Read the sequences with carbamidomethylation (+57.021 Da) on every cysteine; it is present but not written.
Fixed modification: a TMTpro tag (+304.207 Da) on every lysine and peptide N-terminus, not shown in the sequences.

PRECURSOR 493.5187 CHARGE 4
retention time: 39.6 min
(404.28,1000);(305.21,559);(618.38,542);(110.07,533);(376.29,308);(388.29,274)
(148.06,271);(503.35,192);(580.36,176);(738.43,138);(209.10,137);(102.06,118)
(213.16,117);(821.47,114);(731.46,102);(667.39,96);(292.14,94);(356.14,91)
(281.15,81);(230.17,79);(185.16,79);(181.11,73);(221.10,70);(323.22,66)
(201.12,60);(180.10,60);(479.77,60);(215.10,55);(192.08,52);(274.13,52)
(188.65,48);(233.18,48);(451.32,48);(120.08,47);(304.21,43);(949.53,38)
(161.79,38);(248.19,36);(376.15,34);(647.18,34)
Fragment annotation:
148.06: y1
580.36: y2
667.39: y3
738.43: y4
404.28: b1
503.35: b2
618.38: b3
731.46: b4
949.53: b6
821.47: y5-CH4SO
376.29: a1
181.11: AH-CO internal
209.10: AH internal
215.10: VD internal
356.14: M(+15.99)AH internal
376.15: DLM(+15.99) internal
102.06: imm. E
110.07: imm. H
305.21: cleaved tag
Proposed sequence: VVDLM(+15.99)AHM(+15.99)ASKE
Reliability: 99%
PTMs: oxidation on M5 and oxidation on M8
Elemental formula: C72[13C]14H145N17[15N]4O26S2
Calculated monoisotopic mass: 1970.0462 Da
Cleavages seen: 9 of 11
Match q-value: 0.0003
Protein's organism: Homo sapiens
Observed mass: 1970.046 Da
Order taken from the database: M5-A6, H7-M8

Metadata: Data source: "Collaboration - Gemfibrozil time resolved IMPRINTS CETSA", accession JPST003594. The sample derives from Homo sapiens. PC3 cells treated with gemfibrozil or DMSO, heat-challenged at several temperatures, soluble proteins digested, TMT16 labelled and pooled per temperature, fractionated offline, analysed on a Q Exactive. Recorded for this sample: strain: PC3; fraction: 18. Digestion of the proteins employed trypsin. Instrument: Q Exactive (fragmentation by HCD).